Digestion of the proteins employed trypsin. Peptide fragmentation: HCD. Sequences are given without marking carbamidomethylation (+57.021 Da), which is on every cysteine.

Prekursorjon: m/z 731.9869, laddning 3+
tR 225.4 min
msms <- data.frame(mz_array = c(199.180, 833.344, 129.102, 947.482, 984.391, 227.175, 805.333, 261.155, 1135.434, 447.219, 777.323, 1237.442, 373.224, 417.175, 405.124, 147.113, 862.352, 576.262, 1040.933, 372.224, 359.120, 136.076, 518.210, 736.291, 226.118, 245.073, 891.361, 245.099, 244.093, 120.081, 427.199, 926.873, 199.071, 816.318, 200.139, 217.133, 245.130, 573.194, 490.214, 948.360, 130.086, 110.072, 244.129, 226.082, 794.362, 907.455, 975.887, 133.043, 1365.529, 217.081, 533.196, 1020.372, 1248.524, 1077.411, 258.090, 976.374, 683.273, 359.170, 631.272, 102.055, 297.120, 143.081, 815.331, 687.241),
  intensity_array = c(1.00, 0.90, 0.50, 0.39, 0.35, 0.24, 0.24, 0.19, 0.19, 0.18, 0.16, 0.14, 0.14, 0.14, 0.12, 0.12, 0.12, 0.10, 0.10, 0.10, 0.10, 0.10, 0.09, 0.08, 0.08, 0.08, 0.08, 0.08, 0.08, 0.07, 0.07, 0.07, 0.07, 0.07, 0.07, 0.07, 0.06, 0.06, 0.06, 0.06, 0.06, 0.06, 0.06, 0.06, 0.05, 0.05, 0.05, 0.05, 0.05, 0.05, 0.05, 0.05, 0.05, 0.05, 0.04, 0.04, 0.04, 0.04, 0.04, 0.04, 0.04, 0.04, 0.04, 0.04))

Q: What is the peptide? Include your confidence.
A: LLN[Deamidated]ENPFKCEDPCEGENK
Chance of being right: 95%
Next best: none found

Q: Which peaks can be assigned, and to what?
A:
- imm E, 102.055
- imm F, 120.081
- y(1)-H2O, 129.102
- y(1)-NH3, 130.086
- imm C(cam), 133.043
- y(1), 147.113
- a(2), 199.180
- int(PF-CO), 217.133
- int(EN-H2O), 226.082
- b(2), 227.175
- int(EN), 244.093
- y(2)-NH3, 244.129
- int(PF), 245.130
- int(PC), 258.090
- y(2), 261.155
- int(N[Deamidated]EN), 359.120
- int(NPF), 359.170
- int(PFK), 373.224
- y(7) 2+, 417.175
- y(4), 447.219
- int(PCEGE), 573.194
- y(5), 576.262
- y(11) 2+, 683.273
- int(PCEGEN), 687.241
- y(6), 736.291
- int(PFKCED), 777.323
- y(13) 2+, 805.333
- y(7)-H2O, 815.331
- y(7)-NH3, 816.318
- y(7), 833.344
- y(14) 2+, 862.352
- y(15) 2+, 926.873
- y(16) 2+, 984.391
- y(17) 2+, 1040.933
- y(9), 1077.411
- y(10), 1237.442
- y(11), 1365.529

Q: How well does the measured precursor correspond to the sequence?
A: m/z calculated: 731.9858. Resulting error: +1.6 ppm.

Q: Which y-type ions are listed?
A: y1, y2, y4, y5, y6, y7, y9, y10, y11, y13, y14, y15, y16 and y17.